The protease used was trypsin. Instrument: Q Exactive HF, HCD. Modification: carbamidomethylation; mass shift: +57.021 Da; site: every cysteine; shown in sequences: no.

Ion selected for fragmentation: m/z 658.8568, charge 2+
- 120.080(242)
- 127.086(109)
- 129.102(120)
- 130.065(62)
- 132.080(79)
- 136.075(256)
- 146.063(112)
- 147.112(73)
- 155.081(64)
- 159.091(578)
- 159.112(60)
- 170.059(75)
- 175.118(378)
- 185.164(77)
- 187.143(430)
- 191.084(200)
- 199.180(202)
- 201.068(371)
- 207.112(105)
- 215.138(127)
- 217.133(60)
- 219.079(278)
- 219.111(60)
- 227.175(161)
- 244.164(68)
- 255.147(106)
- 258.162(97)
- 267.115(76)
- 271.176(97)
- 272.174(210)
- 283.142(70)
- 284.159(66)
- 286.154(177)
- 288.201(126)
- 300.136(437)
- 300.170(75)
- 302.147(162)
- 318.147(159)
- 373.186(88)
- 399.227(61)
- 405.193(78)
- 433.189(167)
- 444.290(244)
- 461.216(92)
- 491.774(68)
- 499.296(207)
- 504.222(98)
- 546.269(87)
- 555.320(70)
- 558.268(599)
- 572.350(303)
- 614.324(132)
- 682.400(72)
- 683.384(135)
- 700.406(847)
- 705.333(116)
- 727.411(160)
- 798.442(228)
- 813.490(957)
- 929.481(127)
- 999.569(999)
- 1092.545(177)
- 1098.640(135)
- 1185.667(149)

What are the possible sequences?
* MSVWLQQGVLR: very high, 99%

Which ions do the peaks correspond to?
{"y1": 175.118, "y2": 288.201, "y4": 444.290, "y5": 572.350, "y6": 700.406, "y7": 813.490, "y8": 999.569, "y9": 1098.640, "y10": 1185.667, "b2": 219.079, "b3": 318.147, "b4": 504.222, "y2-NH3": 271.176, "y5-NH3": 555.320, "y6-NH3": 683.384, "y8-NH3²⁺": 491.774, "b2-H2O": 201.068, "b3-H2O": 300.136, "a2": 191.084, "internal WL-CO": 272.174, "internal VW": 286.154, "internal WL": 300.170, "internal SVW": 373.186, "immonium W": 159.091}

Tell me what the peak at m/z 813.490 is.
The ion observed at m/z 813.490 is y7. It represents the last 7 residues (LQQGVLR), charge 1+.

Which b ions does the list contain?
b2, b3 and b4.

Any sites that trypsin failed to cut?
Missed sites: 0.